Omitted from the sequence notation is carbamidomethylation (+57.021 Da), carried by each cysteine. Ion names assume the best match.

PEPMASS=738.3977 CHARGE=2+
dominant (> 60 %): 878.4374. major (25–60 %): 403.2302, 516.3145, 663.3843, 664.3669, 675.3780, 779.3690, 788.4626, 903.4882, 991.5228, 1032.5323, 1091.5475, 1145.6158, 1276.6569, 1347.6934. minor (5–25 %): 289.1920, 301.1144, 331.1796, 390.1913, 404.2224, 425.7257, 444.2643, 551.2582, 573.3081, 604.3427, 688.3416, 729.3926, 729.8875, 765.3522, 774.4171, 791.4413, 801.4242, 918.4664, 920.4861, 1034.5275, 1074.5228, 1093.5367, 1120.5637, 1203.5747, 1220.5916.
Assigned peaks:
mz,ion
1032.5323,y10
903.4882,y9
1276.6569,y12
675.3780,y7
1145.6158,y11
1347.6934,y13
788.4626,y8
729.8875,precursor-17^2
729.3926,precursor-18^2
444.2643,b4
604.3427,y6
331.1796,b3
801.4242,b7
573.3081,b5
ID: KAMLEDIATLTGGR - 99%
PTMs: none | Chemical formula: C62H110N18O21S | Theoretical neutral mass: 1474.7814 Da | Intensity explained: 38% | Backbone bonds with an ion: 8 of 13 | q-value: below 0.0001 | Protein match: Chaperonin GroEL 2 (groEL2, Q1D2S1) | Neutral mass: 1474.781 Da | Residues whose order the peaks leave open: T9-R14
Another precursor seems to contribute: LGEHNIDVLEGNEQFINAAK (3+), giving y4 403.2302, y5 516.3145, b5 551.2582, y6 663.3843, b7 779.3690, y7 791.4413, b8 878.4374, y8 920.4861, b9 991.5228, y9 1034.5275, y10 1091.5475, b10 1120.5637, y11 1220.5916

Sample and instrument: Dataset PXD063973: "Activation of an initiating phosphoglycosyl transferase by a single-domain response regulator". Taxon: Myxococcus xanthus DK 1622. The study asks how the phosphorylated single-domain response regulator EpsW activates exopolysaccharide biosynthesis in Myxococcus xanthus. It compares whole-cell proteomes of an epsW deletion mutant and wild type, and uses MiniTurbo proximity labelling (mTurbo-EpsW versus an sfGFP-mTurbo control) in wild type, difE and difD difG mutant backgrounds to find EpsW interaction partners. Sample details: strain: DK1622 background; material: cells. The protease here was trypsin. Fragmentation: HCD; instrument: Orbitrap Exploris 480.